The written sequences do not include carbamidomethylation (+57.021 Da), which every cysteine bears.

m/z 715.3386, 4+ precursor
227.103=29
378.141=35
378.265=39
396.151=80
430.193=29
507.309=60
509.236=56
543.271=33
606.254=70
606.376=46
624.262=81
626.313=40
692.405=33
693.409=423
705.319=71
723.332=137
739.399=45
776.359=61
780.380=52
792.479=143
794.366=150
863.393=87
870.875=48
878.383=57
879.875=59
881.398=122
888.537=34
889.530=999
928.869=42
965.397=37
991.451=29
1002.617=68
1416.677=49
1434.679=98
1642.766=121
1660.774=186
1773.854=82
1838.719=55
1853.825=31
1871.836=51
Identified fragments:
227.10 → PE internal
378.14 → b3-18
378.27 → y3
396.15 → b3
430.19 → SVEN internal
507.31 → y4
509.24 → b4
606.25 → b5-18
606.38 → y5
624.26 → b5
626.31 → PVSVEN internal
693.41 → y6
705.32 → b6-18
723.33 → b6
776.36 → b7-18
792.48 → y7
794.37 → b7
863.39 → b8-18
879.88 → b16-98(2+)
881.40 → b8
889.53 → y8
928.87 → b16(2+)
1002.62 → y9
1838.72 → b16-18
1871.84 → b17-98
Possible identities:
1. EEHLDVASPDK(+4.03)AS(+79.97)S(+79.97)PELPVSVENIK(+4.03), highly likely, 90%
2. EEHLDVAS(+79.97)PDK(+4.03)ASS(+79.97)PELPVSVENIK(+4.03), less likely, 5%
The peaks do not settle the modification site.
Mods: a SILAC label on K11, phosphorylation on S13, phosphorylation on S14 and a SILAC label on K25
Error: -0.8 ppm
Backbone bonds with an ion: 13 of 24
Protein match: Lethal(3)malignant brain tumor-like protein 2 (L3MBTL2, Q969R5)
Residues: 676-700
Species: Homo sapiens
Observed mass: 2857.325 Da
Residues whose order the peaks leave open: E1-H3, P9-E16, N23-K25

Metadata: The biological material was derived from Homo sapiens. Protein cleavage by trypsin. The instrument was Q Exactive HF-X. These are deconvoluted peaks, so an ion of higher charge, the precursor included, can appear at its 1+ m/z.